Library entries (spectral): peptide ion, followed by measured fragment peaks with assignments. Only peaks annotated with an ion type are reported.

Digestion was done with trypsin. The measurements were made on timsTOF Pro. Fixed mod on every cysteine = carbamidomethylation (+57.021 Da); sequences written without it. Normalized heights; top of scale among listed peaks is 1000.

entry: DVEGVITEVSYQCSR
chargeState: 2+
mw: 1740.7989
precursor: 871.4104
MZ: [286.138,344.143,401.164,422.179,443.248,472.240,482.216,500.232,550.243,612.785,613.317,800.334,899.395,924.471,942.478,1028.443,1129.489,1242.577,1398.665]
RelativeIntensity: [76,218,765,95,69,180,66,941,165,192,187,987,732,52,161,549,1000,979,325]
annotation: ["internal-VEG","b3","b4","y3","internal-VITE","a5","b5-18","b5","y4","y10-18^2","b6","y6","y7","b9-18","b9","y8","y9","y10","y12"]
How sure: 99%

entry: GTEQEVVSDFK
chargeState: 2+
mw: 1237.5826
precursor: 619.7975
MZ: [302.135,399.148,409.206,496.238,527.208,595.301,627.260,694.371,805.409,823.407,934.444,951.475]
RelativeIntensity: [129,121,526,715,164,225,137,1000,444,493,131,227]
annotation: ["internal-VSD","b4-17","y3","y4","b5-18","y5","b6-17","y6","y7-18","y7","y8-17","y8"]
How sure: 99%

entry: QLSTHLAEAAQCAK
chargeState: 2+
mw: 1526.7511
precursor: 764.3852
MZ: [326.145,378.179,412.218,439.230,489.211,503.250,506.238,539.292,549.278,549.769,550.262,567.289,577.275,600.295,648.310,652.376,662.361,663.344,680.372,751.401,777.353,848.391,862.443,863.422,880.451,951.487,961.475,1022.526,1098.532,1150.583,1199.583,1268.598,1286.613,1292.600,1310.609,1399.701,1527.756]
RelativeIntensity: [25,117,41,33,50,36,73,63,46,106,182,116,108,56,151,64,51,107,141,59,183,497,22,99,66,59,300,95,152,75,53,29,253,63,29,111,1000]
annotation: ["internal-STH","y3","b4-18","internal-LSTH","y4-17","b10-17^2","y4","a5","b5-18","y10^2","b5-17","b5","y5","y11^2","y6","a6","b6-18","b6-17","b6","b7","y7","y8","b8-18","b8-17","b8","b9","y9","b10","y10","b11","y11","y12-18","y12","b12-18","b12","y13","precursor"]
How sure: 99%

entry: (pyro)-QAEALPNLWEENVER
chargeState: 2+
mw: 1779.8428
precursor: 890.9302
MZ: [312.117,325.184,355.161,365.145,383.154,468.242,496.238,517.266,634.297,640.304,646.316,726.363,775.355,820.418,961.434,1074.521,1188.561,1267.592,1285.612,1398.691,1452.721]
RelativeIntensity: [160,27,20,33,341,36,131,27,27,31,52,28,146,72,177,53,28,63,1000,135,870]
annotation: ["b3","internal-LPN","a4","b4-18","b4","a5","b5","y4","y10-18^2","internal-PNLWE","y5","y12-18^2","y6","b8","y7","y8","y9","y10-18","y10","y11","y12-17"]
How sure: 99%

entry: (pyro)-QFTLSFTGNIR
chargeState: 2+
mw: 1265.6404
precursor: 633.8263
MZ: [231.113,273.117,332.157,342.143,360.153,402.246,445.243,455.231,459.264,473.240,542.260,560.271,560.312,689.367,707.382,776.402,794.413,808.381,907.495,1008.540]
RelativeIntensity: [17,32,16,16,130,23,68,26,144,24,86,57,419,24,625,95,1000,20,58,24]
annotation: ["a2","internal-TGN","a3","b3-18","b3","y3","y8-18^2","b4-18","y4","b4","b5-18","b5","y5","y6-18","y6","y7-18","y7","b7","y8","y9"]
How sure: 99%